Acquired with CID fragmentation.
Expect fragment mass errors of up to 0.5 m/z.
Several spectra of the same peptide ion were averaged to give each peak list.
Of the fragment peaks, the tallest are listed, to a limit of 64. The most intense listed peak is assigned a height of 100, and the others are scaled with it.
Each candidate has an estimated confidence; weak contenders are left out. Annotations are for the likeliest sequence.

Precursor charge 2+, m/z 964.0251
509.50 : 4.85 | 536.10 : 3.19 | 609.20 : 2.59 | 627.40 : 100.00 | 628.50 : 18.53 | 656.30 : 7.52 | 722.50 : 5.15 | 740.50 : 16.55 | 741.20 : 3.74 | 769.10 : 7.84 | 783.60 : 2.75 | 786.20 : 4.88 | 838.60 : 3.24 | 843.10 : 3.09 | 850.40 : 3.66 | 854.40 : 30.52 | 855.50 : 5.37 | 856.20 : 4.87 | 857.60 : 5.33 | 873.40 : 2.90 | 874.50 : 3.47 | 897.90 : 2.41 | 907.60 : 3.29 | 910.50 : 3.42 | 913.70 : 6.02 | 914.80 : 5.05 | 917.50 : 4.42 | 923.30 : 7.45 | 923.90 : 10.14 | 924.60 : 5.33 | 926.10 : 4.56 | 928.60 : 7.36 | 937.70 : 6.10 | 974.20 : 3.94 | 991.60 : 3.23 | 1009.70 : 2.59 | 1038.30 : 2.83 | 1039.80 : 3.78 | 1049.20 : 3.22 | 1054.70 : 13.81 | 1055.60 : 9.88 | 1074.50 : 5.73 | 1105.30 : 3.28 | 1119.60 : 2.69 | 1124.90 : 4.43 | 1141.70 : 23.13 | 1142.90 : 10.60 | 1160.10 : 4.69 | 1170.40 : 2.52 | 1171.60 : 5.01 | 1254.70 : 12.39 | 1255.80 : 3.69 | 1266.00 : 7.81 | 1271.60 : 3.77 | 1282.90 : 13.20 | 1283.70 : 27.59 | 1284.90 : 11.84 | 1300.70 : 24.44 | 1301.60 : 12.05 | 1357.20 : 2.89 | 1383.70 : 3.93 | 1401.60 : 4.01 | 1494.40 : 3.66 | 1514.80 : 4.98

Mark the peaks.
627.40  y6
628.50  y6 isotope
656.30  b6-NH3
722.50  y7-H2O
740.50  y7
843.10  y16 2+
854.40  y8
873.40  b8
1054.70  y10
1141.70  y11
1254.70  y12
1255.80  y12 isotope
1283.70  b12-NH3
1300.70  b12
1301.60  b12 isotope
1383.70  y13-H2O
1514.80  y14

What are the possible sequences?
QNAVLM[Oxidation]LSSINLPGGIQR
Reliability: confident, 99%

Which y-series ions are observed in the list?
y6, y7, y8, y10, y11, y12, y14 and y16.